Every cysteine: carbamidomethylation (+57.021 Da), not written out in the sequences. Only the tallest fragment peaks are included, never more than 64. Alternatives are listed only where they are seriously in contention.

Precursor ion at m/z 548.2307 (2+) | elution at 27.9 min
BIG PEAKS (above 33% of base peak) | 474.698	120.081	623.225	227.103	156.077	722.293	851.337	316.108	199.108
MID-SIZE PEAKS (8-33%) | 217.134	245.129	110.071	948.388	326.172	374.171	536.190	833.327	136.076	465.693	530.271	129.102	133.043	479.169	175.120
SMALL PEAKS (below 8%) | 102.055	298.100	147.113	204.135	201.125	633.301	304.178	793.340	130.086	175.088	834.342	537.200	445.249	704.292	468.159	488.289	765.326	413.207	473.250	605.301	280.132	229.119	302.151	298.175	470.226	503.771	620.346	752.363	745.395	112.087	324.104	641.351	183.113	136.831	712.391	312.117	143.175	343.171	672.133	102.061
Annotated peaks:
y1 +H: 156.077
y2 +C: 316.108
y3 +Y: 479.169
y4 +G: 536.190
y5 +S: 623.225
y5^2: 312.117
y6 +V: 722.293
y7 +E: 851.337
y8 +P: 948.388
y8^2: 474.698
b2 +FP: 245.129
b3 +E: 374.171
y7-18: 833.327
y8-18^2: 465.693
a2: 217.134
internal PE-28: 199.108
internal EV-28: 201.125
internal PE: 227.103
internal EV: 229.119
internal YC: 324.104
internal PEV: 326.172
internal PEVS: 413.207
internal SGYC: 468.159
internal PEVSG: 470.226
E immonium: 102.055
H immonium: 110.071
F immonium: 120.081
C(cam) immonium: 133.043
Y immonium: 136.076
Assignment: FPEVSGYCH 99%
Modifications: only the fixed ones | Molecular formula: C49H66N12O15S | Bond coverage: 8 of 8 | Protein's organism: Homo sapiens | Precursor neutral mass: 1094.447 Da

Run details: The analysed material came from Homo sapiens. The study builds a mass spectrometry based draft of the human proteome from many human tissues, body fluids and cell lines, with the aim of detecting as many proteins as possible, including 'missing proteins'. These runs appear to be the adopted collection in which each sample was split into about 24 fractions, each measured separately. MS2 fragmentation method: HCD.